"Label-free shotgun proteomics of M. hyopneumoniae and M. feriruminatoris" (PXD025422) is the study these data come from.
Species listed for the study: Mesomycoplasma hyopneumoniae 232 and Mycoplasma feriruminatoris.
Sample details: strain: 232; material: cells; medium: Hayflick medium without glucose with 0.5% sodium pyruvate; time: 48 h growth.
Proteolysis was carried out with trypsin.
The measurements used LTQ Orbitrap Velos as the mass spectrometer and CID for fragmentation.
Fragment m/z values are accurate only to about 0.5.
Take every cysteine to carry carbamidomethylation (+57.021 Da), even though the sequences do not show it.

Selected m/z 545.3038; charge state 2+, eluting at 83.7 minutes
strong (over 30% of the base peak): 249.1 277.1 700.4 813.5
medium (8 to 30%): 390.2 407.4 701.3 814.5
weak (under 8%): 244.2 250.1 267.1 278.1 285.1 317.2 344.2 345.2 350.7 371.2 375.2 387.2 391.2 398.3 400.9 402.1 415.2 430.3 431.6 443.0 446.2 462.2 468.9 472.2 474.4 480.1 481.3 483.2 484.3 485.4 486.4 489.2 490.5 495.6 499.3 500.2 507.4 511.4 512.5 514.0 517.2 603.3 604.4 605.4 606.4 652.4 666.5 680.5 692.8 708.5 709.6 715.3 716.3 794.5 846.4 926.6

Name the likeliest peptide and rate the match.
YLLPLDMPK
Confidence: 99%
Other possibilities: none

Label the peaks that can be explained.
249.1 a2+, 277.1 b2+, 350.7 y6++, 375.2 y3+, 390.2 b3+, 391.2 b3+ iso1, 407.4 y7++, 603.3 y5+, 700.4 y6+, 701.3 y6+ iso1, 715.3 b6+, 813.5 y7+, 814.5 y7+ iso1, 926.6 y8+

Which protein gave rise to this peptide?
Uncharacterized protein (mhp493, Q600G2, Mesomycoplasma hyopneumoniae), residues 150 to 158.

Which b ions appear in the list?
b2, b3 and b6.

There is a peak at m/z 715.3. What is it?
The identity of the m/z 715.3 peak is b6+: the first 6 residues (YLLPLD), charge 1+.

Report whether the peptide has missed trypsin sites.
The peptide contains none.